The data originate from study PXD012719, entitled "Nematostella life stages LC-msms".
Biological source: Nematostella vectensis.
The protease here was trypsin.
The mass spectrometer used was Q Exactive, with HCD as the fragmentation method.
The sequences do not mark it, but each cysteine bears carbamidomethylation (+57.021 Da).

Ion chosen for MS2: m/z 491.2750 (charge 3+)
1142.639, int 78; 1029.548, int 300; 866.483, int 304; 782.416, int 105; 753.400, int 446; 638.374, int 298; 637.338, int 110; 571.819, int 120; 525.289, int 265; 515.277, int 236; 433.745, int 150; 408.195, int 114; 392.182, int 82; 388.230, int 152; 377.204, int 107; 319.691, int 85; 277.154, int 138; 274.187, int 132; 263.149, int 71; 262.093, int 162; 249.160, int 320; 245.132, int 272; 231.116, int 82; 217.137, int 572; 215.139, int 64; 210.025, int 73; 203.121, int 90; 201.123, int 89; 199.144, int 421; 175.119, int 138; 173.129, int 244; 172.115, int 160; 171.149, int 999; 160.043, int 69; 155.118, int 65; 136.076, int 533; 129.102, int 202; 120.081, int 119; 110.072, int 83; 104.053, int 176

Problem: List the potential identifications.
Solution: VVMLYLDLHNVR
Certainty: firm, 99%

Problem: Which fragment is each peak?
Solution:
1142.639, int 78 y9; 1029.548, int 300 y8; 866.483, int 304 y7; 782.416, int 105 n/a; 753.400, int 446 y6; 638.374, int 298 y5; 637.338, int 110 y10^2; 571.819, int 120 y9^2; 525.289, int 265 y4; 515.277, int 236 y8^2; 433.745, int 150 y7^2; 408.195, int 114 internal-MLY; 392.182, int 82 internal-YLD; 388.230, int 152 y3; 377.204, int 107 y6^2; 319.691, int 85 y5^2; 277.154, int 138 internal-LY; 274.187, int 132 y2; 263.149, int 71 y4^2; 262.093, int 162 n/a; 249.160, int 320 internal-LY-CO; 245.132, int 272 internal-ML; 231.116, int 82 internal-VM; 217.137, int 572 internal-ML-CO; 215.139, int 64 n/a; 210.025, int 73 n/a; 203.121, int 90 internal-VM-CO; 201.123, int 89 n/a; 199.144, int 421 b2; 175.119, int 138 y1; 173.129, int 244 n/a; 172.115, int 160 n/a; 171.149, int 999 a2; 160.043, int 69 n/a; 155.118, int 65 n/a; 136.076, int 533 imm(Y); 129.102, int 202 n/a; 120.081, int 119 n/a; 110.072, int 83 imm(H); 104.053, int 176 imm(M)

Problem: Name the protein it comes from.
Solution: Aspartate--tRNA ligase, cytoplasmic (NEMVEDRAFT_v1g205625, A7S265), residues 481 to 492.